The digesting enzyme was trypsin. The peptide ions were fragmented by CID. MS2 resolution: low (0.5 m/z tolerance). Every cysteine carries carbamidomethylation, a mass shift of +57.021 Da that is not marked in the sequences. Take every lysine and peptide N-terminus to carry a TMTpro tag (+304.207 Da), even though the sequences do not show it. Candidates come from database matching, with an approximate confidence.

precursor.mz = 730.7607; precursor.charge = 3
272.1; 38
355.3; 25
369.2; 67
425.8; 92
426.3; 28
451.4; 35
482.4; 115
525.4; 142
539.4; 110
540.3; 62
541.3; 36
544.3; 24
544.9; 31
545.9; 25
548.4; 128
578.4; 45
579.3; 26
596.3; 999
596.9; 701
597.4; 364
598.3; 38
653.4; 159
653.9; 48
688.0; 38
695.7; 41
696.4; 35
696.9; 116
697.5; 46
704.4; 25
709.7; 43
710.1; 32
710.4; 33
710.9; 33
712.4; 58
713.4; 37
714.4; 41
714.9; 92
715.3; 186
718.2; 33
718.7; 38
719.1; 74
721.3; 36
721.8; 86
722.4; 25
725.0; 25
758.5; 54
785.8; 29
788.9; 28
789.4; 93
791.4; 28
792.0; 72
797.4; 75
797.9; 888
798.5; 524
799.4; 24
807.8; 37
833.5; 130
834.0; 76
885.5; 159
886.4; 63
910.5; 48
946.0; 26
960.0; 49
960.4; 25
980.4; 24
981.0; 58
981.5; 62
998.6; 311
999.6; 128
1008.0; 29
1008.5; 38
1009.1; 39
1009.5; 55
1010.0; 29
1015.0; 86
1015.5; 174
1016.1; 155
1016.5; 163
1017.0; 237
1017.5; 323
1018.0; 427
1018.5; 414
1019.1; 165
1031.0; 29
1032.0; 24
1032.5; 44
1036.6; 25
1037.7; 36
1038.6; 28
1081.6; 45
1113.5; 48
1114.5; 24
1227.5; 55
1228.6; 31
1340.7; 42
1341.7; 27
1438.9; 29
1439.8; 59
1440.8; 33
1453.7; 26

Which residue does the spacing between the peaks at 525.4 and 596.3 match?
Here the gap is 70.9, a match for alanine (A) with its residue mass of 71.0.

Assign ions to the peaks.
272.1 y2+
525.4 y5+
596.3 y6+
885.5 y9+
998.6 y10+
1113.5 y11+
1227.5 y12+
1340.7 y13+
1453.7 y14+
425.8 b2++
482.4 b3++
539.4 b4++
596.9 b5++
653.4 b6++
696.9 b7++
797.9 b9++
833.5 b10++
910.5 b12++
960.0 b13++
548.4 y11-H2O++
789.4 b9-H2O++ or b9-NH3++
886.4 y9+ iso1
999.6 y10+ iso1
1114.5 y11+ iso1
1228.6 y12+ iso1
1341.7 y13+ iso1

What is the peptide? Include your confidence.
KILNDLSSDAPGVPR
How sure: 0.99

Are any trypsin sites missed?
missed=1; after K1.

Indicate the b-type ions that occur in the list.
b2, b3, b4, b5, b6, b7, b9, b10, b12 and b13.

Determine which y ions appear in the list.
y2, y5, y6, y9, y10, y11, y12, y13 and y14.